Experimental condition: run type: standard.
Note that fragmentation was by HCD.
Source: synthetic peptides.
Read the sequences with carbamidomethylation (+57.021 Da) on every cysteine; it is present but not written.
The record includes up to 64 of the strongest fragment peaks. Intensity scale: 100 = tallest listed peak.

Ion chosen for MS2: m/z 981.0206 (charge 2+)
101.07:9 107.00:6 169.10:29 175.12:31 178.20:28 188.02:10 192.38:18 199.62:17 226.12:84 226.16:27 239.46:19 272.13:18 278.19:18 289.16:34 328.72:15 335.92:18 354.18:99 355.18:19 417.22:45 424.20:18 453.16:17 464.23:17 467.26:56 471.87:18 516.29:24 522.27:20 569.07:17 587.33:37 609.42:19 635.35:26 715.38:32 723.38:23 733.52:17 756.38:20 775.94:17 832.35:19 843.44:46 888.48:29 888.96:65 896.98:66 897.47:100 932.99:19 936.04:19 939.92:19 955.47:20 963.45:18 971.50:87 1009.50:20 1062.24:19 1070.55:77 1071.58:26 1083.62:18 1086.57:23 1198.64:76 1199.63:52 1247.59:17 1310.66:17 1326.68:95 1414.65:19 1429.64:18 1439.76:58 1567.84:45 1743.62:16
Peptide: PAPQQIQQVQQQAVQNR (99%)
Calculated mass: 1960.0239 Da
Error: +1.4 ppm
Explained intensity: 54%
Bonds covered: 13 of 16
Precursor neutral mass: 1960.027 Da
Stretches of unproven order: P1-A2, P3-Q4, Q8-V9
Ion assignments:
mz,ion
175.12,y1+
289.16,y2+
417.22,y3+
516.29,y4+
587.33,y5+
715.38,y6+
843.44,y7+
971.50,y8+
1198.64,y10+
1326.68,y11+
1439.76,y12+
1567.84,y13+
896.98,y15++
169.10,b2+
522.27,b5+
635.35,b6+
272.13,y2-NH3+
888.48,y15-NH3++
354.18,internal-PQQ
467.26,internal-PQQI
723.38,internal-PQQIQQ
101.07,Imm-Q
897.47,y15++ iso1